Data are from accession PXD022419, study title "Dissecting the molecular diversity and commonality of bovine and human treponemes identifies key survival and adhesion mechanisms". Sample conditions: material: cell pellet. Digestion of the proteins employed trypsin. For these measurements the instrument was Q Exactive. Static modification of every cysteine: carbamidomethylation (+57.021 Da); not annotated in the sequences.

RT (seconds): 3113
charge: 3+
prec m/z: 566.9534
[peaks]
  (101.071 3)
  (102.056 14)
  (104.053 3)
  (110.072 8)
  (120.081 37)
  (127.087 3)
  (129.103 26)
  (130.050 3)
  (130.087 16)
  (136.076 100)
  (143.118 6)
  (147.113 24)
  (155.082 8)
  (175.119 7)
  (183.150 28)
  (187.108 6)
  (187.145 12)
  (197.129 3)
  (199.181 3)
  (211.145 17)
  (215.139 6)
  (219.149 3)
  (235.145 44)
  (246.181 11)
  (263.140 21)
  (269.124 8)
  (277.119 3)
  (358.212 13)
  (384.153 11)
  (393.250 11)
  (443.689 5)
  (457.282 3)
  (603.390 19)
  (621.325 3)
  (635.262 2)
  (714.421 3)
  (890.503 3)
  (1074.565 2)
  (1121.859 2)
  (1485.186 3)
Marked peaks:
- y1+ +K, 147.113
- y2+ +V, 246.181
- y3+ +F, 393.250
- y3++, 197.129
- y5+ +PI, 603.390
- y8+ +GTE, 890.503
- b2+ +VY, 263.140
- y1-H2O+, 129.103
- y1-NH3+, 130.087
- y6-H2O+, 714.421
- y6-NH3++, 358.212
- a2+, 235.145
- internal PG-CO, 127.087
- internal PG, 155.082
- internal PI-CO, 183.150
- internal PI, 211.145
- internal PGN, 269.124
- internal PGND, 384.153
- internal PIFV, 457.282
- imm(E), 102.056
- imm(F), 120.081
- imm(Y), 136.076
Putative IDs:
1) VYYPGNDGTEPIFVK - very likely
Modified residues: none
Elemental formula: C80H115N17O24
Share of listed intensity explained: 84%
Bonds covered: 6 of 14
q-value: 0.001
Source protein: DUF4878 domain-containing protein (HMPREF9195_01816, A0AA87TED2)
Residues whose order the peaks leave open: V1-Y2, Y3-D7, G8-E10, P11-I12